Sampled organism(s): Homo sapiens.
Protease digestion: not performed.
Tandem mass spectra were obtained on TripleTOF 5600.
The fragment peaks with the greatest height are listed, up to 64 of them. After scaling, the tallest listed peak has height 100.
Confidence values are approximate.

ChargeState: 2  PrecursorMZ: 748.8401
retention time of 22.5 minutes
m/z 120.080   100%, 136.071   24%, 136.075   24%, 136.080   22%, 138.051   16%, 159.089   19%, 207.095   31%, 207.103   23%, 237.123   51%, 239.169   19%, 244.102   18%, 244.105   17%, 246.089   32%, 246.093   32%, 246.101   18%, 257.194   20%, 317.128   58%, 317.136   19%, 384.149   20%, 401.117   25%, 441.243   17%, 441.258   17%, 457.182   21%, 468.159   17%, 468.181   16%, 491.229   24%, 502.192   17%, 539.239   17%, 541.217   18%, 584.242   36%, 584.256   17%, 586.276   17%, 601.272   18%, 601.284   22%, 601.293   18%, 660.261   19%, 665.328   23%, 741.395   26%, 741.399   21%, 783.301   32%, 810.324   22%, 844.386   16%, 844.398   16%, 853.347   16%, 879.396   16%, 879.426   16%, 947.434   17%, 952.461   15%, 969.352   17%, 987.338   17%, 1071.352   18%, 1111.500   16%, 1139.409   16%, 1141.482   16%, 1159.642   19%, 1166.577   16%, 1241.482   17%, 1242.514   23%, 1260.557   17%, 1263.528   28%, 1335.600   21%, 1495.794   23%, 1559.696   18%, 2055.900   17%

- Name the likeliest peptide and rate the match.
  MNAANVGWNNSTFA
Chance of being right: 99%

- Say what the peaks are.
    120.08 imm. F
  159.09 imm. W
  237.12 y2
  246.09 b2
  317.13 b3
  502.19 b5
  539.24 y5
  584.26 b6-NH3
  601.27 b6
  844.39 b8
  879.40 y8-NH3
  1141.48 b11-H2O
  1242.51 b12-H2O
  1260.56 b12

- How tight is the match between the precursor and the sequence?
  The calculated value is m/z 748.8330, and the resulting error is +9.5 ppm.

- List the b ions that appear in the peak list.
  b2, b3, b5, b6, b8 and b12.

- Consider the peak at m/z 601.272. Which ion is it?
  The peak at m/z 601.272 is assigned to b6, which represents the first 6 residues (MNAANV), charge 1+.